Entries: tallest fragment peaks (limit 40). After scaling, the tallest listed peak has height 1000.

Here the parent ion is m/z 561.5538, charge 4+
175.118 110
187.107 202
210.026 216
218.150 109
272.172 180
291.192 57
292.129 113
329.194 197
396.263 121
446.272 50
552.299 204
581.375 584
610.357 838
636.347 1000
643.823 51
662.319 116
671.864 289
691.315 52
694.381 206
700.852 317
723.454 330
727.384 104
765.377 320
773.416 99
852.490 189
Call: DVKPAVYQAPANHEAAPIVPR
Assignment confidence: confident, 99%
Mods: none
Elemental formula: C101H159N29O29
Monoisotopic mass: 2242.1859 Da
Matched intensity: 73%
Protein match: Dihydrolipoamide acetyltransferase component of pyruvate dehydrogenase complex (bkdB, Q88EQ0)
Protein positions: 110-130
Observed mass: 2242.186 Da
Marked peaks: y1 175.118; y2 272.172; y5 581.375; y5^2+ 291.192; y7 723.454; y8 852.490; y10^2+ 552.299; y12^2+ 636.347; y13^2+ 671.864; b6 610.357; b7 773.416; y14-NH3^2+ 727.384; a2 187.107; internal YQ 292.129; internal VKPA 396.263

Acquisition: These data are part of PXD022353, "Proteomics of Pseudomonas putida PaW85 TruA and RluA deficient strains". The sample is from Pseudomonas putida KT2440. Conditions of this sample: strain: PaW85 (KT2440 isogenic); material: whole cells; genotype: truA deletion; medium: M9 glucose + casamino acids; time: mid-log phase. The protease here was trypsin. Instrument: LTQ Orbitrap XL.